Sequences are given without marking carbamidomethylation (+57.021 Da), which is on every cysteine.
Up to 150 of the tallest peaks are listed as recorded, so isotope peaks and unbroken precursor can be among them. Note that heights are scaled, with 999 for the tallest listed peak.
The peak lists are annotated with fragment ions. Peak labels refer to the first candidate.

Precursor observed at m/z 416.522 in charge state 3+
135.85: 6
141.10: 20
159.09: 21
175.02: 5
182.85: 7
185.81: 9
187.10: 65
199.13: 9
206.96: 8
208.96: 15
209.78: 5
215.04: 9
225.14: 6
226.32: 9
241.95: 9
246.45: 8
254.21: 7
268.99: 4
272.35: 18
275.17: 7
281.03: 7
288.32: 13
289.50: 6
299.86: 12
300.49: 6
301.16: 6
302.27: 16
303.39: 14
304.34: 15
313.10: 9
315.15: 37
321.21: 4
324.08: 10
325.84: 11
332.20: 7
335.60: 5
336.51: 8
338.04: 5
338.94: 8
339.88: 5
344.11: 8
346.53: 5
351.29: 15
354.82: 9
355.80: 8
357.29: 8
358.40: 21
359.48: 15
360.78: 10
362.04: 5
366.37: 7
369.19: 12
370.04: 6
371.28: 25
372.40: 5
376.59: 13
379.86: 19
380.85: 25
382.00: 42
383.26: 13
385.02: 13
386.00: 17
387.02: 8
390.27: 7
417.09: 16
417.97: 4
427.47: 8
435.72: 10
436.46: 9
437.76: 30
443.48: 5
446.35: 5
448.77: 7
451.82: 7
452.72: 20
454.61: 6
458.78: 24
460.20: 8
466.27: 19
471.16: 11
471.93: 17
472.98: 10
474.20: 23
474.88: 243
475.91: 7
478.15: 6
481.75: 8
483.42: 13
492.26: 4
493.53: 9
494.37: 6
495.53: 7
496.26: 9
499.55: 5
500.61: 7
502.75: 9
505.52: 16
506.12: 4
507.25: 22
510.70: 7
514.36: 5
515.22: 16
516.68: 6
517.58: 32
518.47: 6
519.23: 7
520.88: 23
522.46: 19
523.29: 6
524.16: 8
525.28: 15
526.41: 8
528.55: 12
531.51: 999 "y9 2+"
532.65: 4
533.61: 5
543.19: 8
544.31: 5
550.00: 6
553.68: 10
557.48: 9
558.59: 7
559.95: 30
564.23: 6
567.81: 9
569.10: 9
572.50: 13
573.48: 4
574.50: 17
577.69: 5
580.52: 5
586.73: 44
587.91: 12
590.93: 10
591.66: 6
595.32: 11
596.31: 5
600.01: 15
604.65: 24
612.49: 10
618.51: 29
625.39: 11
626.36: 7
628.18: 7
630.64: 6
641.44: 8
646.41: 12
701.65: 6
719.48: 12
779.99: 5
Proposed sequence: WDGDHYDALR
Conf.: 65%

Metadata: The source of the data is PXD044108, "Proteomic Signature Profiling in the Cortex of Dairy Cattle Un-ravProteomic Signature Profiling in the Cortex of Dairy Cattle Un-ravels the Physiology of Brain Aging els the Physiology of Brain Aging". Sample origin: Bos taurus. Sample details: material: brain cortex; health: healthy; treatment: adult (7-12 years). Digested with trypsin. Instrument used: LTQ Orbitrap. Fragmentation used: CID. Fragment tolerance: 0.5 m/z.